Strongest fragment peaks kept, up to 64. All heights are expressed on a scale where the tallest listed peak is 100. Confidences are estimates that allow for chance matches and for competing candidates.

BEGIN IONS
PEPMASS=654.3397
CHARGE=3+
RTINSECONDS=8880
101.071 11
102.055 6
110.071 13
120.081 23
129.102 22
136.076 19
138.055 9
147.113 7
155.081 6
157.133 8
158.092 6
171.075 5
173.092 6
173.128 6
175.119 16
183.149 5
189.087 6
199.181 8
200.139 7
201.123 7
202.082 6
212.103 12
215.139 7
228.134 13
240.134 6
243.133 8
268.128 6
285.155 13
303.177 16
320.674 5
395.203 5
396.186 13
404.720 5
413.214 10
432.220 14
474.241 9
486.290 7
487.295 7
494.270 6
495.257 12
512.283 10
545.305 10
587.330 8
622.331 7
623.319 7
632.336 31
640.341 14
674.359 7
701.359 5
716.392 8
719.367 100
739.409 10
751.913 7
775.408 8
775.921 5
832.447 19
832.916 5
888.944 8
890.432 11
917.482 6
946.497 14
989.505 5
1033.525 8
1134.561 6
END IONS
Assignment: QGVQVQVSTSNISSLEGAR isolated at M+1
Confidence: 90%
Molecular formula: C80H138N26O31 | Calculated monoisotopic mass: 1959.0021 Da | Explained intensity: 62% | Bonds covered: 14 of 18 | Source protein: Fatty acid synthase (FASN, P49327) | Position in protein: 1935-1953
Interpreted peaks:
m/z 101.071: a1
m/z 102.055: imm(E)
m/z 158.092: a2
m/z 171.075: internal ST-H2O
m/z 173.128: internal IS-CO
m/z 175.119: y1
m/z 189.087: internal ST
m/z 200.139: internal VQ-CO
m/z 201.123: internal IS
m/z 202.082: internal SN
m/z 215.139: internal LE-CO
m/z 228.134: internal VQ
m/z 243.133: internal LE
m/z 268.128: b3-NH3
m/z 285.155: b3
m/z 303.177: y3
m/z 395.203: b4-H2O
m/z 396.186: b4-NH3
m/z 413.214: b4
m/z 432.220: y4
m/z 494.270: b5-H2O
m/z 495.257: b5-NH3
m/z 512.283: b5
m/z 545.305: y5
m/z 622.331: b6-H2O
m/z 623.319: b6-NH3
m/z 632.336: y6
m/z 640.341: b6
m/z 701.359: y7-H2O
m/z 719.367: y7
m/z 739.409: b7
m/z 832.447: y8
m/z 946.497: y9
m/z 1033.525: y10
Probably co-isolated: EAPNPIHLTVDTSLQNGR (3+, m/z 654.67): y4 474.241, y5 587.330, y6 674.359, y7 775.408, y8 890.432, y9 989.505

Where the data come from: Sample source (organism): Homo sapiens. The sample: material: cell line; strain: OVCA433. Proteins were proteolysed with trypsin. Fragmentation was done with HCD.